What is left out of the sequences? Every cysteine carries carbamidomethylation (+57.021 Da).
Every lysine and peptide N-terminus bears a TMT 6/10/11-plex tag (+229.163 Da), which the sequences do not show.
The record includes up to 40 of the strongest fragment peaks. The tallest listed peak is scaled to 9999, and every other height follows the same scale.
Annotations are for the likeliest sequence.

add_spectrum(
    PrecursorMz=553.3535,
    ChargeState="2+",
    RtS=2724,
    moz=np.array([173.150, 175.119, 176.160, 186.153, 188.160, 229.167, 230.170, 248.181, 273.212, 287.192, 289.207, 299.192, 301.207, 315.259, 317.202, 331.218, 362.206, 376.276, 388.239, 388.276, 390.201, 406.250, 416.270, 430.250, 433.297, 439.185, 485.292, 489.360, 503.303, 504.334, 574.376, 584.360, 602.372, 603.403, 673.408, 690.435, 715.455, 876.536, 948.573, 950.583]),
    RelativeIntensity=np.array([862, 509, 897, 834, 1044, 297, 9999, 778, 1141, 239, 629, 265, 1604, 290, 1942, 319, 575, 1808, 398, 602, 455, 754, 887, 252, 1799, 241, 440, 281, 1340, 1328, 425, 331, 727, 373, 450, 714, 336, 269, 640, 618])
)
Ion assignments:
  230.170 intact tag
  289.207 a1+
  317.202 b1+
  376.276 y1+
  388.276 a2+
  416.270 b2+
  433.297 y2+
  485.292 b3-H2O+
  503.303 b3+
  504.334 y3+
  574.376 a4+
  584.360 b4-H2O+
  602.372 b4+
  603.403 y4+
  673.408 b5+
  690.435 y5+
Interpretation: SVSVAGK - 99%
Modified residues: only the fixed ones | Monoisotopic mass: 1104.6909 Da | Explained intensity: 63% | Backbone bonds with an ion: 6 of 6 | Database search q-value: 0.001 | Neutral mass: 1104.692 Da

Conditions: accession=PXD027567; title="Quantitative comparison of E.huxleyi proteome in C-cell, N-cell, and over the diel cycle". The sample was taken from Emiliania huxleyi. Protease: trypsin. Mass spectrometer: Q Exactive HF. Fragmentation method: HCD.